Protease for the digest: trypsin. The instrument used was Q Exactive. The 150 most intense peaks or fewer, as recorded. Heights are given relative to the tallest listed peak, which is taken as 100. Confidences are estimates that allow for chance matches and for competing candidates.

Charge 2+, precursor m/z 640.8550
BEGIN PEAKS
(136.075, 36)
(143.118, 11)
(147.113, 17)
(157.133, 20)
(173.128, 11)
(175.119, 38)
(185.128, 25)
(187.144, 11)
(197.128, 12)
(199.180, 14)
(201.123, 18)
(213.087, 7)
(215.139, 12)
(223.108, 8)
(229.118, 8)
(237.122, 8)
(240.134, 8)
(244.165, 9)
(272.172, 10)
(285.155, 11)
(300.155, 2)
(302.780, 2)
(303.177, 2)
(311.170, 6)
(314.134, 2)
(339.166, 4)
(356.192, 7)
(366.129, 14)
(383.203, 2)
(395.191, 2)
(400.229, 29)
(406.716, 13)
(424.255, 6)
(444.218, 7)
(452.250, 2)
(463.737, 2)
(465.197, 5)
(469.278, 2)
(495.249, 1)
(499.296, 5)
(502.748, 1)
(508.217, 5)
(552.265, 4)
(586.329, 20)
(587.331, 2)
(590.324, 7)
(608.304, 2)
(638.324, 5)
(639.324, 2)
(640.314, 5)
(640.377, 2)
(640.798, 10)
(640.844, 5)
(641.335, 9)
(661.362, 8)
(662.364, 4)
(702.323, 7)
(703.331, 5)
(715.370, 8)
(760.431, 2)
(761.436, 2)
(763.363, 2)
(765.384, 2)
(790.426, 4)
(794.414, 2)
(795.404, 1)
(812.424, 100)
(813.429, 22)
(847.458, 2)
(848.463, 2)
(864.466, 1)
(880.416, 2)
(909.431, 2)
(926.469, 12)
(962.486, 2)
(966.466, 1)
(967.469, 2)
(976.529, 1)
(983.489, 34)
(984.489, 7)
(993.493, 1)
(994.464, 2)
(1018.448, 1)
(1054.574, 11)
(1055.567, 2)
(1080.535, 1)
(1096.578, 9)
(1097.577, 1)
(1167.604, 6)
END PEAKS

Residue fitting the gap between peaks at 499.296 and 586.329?
That is a gap of 87.033, so it matches serine (S) (residue mass 87.032).

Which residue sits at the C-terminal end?
The residue is arginine (R).

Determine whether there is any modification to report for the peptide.
Negative.

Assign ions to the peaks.
y1 = 175.119, y3 = 303.177, y4 = 400.229, y5 = 499.296, y6 = 586.329, y7 = 715.370, y8 = 812.424, y8²⁺ = 406.716, y9 = 926.469, y9²⁺ = 463.737, y10 = 983.489, y11 = 1096.578, y12 = 1167.604, b2 = 185.128, b5 = 469.278, y4-NH3 = 383.203, y6-NH3²⁺ = 285.155, y8-H2O = 794.414, y8-NH3 = 795.404, y10-NH3 = 966.466, b5-NH3 = 452.250, b8-NH3 = 765.384, a2 = 157.133, internal-VP = 197.128, internal-PES = 314.134, internal-ALGN = 356.192, y6 isotope = 587.331, y8 isotope = 813.429, y10 isotope = 984.489, y11 isotope = 1097.577

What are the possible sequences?
IALGNPESVPAGR, probability 99%